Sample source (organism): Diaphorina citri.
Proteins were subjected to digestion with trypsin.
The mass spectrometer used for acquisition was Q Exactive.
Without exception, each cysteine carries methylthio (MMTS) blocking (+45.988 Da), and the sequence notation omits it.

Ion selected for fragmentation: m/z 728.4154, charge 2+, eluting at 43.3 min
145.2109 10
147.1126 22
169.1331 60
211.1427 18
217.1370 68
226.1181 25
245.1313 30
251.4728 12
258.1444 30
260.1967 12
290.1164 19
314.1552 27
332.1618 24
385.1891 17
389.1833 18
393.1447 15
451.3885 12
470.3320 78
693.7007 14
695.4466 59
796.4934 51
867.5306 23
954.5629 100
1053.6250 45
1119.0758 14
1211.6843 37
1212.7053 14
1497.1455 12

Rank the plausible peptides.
{"LMSAVSATPQPLLK": "near certain, 99%"}

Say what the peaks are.
y9 at 954.5629 | y4 at 470.3320 | a2 at 217.1370 | y6 at 695.4466 | y7 at 796.4934 | y10 at 1053.6250 | y12 at 1211.6843 | b2 at 245.1313 | internal-SAV at 258.1444 | b3-H2O at 314.1552 | internal-PQ at 226.1181 | b3 at 332.1618 | y8 at 867.5306 | y1 at 147.1126 | internal-MSA at 290.1164 | internal-PL at 211.1427 | internal-MSAV at 389.1833 | b4-H2O at 385.1891 | y2 at 260.1967